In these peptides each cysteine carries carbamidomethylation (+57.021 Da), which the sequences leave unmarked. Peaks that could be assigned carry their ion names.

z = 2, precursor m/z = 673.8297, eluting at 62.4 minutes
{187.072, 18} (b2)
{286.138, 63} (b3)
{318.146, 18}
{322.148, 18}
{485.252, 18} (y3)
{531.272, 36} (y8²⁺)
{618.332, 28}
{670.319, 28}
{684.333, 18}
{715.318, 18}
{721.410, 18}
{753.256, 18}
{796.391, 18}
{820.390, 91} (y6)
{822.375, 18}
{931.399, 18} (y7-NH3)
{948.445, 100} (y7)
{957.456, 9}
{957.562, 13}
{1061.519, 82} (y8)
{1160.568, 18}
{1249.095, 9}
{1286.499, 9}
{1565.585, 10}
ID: DAVLQGMFYFR (confidence 0.99)
Elemental formula: C63H91N15O16S
Calculated monoisotopic mass: 1345.6489 Da
Precursor mass error: -3.0 ppm
Share of listed intensity explained: 61%
Backbone bonds with an ion: 5 of 10
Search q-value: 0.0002
Neutral mass: 1345.645 Da

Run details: Proteolytic enzyme: trypsin.